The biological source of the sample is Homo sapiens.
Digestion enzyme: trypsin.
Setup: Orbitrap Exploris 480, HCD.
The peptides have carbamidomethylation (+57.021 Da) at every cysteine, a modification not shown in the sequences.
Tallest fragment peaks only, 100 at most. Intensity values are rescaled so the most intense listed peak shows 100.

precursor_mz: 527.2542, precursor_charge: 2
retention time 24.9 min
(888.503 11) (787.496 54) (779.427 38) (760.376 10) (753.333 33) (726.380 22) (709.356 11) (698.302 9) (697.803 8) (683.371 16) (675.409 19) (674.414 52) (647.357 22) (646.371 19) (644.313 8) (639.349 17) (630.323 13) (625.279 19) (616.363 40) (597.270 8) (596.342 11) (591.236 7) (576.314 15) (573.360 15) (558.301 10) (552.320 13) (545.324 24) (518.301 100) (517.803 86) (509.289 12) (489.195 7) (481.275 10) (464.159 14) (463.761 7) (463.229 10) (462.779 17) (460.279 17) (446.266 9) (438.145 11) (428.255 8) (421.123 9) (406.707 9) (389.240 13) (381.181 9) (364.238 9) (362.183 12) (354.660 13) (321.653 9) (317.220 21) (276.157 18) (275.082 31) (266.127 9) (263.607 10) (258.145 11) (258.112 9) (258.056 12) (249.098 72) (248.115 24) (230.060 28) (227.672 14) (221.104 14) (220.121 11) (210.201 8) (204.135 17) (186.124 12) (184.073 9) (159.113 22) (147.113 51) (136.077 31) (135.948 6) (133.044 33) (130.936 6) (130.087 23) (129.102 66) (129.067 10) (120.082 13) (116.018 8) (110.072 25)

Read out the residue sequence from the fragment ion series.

Precursor: m/z 527.2542; charge: 2+; neutral mass: 1052.494 Da.

y ladder (C-terminus first), start = water + proton (19.018):
y1 147.113: +128.095 = K
y2 204.135: +57.022 = G
y3 317.220: +113.085 = L/I
y4 446.266: +129.046 = E
y5 545.324: +99.058 = V
y6 616.363: +71.039 = A
y7 779.427: +163.064 = Y
Difference between MH+ and the last y ion: 274.07 = a gap that fits C(+57.02) + N (order open)

b series, read from the N-terminus, beginning at a proton (1.007):
b2 275.082: +274.075 = a gap that fits C(+57.02) + N (order open)
b3 438.145: +163.063 = Y

These singly charged ions give only part of the sequence: <gap 274.075>YAVELGK. L is written for L/I.

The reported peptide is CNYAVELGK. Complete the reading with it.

274.075 = C(+57.02)N (calculated 274.074)
The peptide's calculated mass is 1052.496 Da.

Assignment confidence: 0.99
What each peak is: 129.10 = y1-H2O | 130.09 = y1-NH3 | 133.04 = a1 | 136.08 = immonium Y | 147.11 = y1 | 186.12 = y2-H2O | 204.14 = y2 | 258.06 = b2-NH3 | 275.08 = b2 | 317.22 = y3 | 421.12 = b3-NH3 | 428.26 = y4-H2O | 438.15 = b3 | 446.27 = y4 | 545.32 = y5 | 616.36 = y6 | 779.43 = y7